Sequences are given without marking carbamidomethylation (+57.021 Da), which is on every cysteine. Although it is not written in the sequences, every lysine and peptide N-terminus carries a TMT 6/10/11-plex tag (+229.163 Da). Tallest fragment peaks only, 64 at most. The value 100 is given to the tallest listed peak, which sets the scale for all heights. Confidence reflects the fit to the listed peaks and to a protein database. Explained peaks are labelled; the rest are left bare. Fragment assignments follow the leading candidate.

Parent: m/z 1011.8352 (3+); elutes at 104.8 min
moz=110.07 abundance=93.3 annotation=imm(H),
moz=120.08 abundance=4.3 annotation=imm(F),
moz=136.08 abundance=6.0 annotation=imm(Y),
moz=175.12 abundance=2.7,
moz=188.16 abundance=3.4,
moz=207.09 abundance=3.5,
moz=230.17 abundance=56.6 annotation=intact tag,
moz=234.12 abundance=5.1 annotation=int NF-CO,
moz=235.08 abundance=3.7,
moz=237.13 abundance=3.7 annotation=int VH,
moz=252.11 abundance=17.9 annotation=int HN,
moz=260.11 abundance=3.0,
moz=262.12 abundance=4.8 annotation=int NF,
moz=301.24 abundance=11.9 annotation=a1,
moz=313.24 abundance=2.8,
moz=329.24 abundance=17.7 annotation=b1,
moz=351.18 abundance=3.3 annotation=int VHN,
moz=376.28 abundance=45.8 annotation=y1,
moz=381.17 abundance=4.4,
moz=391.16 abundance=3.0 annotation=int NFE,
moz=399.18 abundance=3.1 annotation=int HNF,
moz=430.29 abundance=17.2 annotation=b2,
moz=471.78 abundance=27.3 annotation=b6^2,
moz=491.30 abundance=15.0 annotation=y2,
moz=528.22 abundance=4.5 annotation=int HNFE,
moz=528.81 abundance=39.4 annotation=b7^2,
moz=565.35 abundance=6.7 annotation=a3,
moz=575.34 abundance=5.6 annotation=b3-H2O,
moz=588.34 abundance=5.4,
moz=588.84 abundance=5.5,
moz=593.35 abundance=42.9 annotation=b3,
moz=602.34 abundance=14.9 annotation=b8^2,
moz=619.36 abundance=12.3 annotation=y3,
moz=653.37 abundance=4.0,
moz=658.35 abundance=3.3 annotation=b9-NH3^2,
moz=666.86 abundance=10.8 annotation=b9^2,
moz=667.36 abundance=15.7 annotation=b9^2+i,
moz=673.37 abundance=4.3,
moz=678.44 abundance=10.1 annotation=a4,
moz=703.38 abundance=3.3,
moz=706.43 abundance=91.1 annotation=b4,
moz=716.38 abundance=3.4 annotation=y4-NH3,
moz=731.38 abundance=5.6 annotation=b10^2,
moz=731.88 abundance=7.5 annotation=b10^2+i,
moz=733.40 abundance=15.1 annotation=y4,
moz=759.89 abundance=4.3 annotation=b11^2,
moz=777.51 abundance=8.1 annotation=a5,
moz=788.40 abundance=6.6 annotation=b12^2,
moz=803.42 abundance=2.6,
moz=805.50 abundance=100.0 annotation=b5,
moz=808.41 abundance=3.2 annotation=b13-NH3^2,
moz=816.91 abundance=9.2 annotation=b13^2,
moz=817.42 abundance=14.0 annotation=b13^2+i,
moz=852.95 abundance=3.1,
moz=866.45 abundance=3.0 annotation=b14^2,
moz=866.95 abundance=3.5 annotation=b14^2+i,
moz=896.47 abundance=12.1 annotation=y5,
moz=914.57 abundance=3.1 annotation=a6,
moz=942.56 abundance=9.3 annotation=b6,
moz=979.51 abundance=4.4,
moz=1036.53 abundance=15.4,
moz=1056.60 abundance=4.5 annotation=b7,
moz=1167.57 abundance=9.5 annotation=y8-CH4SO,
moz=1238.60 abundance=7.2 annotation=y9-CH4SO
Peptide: VTYLVHNFEEGGGVAM(+15.99)GMYNQDK (0.80); or VTYLVHNFEEGGGVAMGM(+15.99)YNQDK (0.20)
The peaks do not settle the modification site.
Protein match: Isocitrate dehydrogenase [NADP] cytoplasmic (IDH1, O75874)
Organism: Homo sapiens

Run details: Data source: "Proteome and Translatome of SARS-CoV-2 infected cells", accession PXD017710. Origin (species): Homo sapiens. Experimental condition: run type: fraction series; material: cells; fraction: 5. The digestion used trypsin. Instrument and fragmentation method: Q Exactive HF, HCD.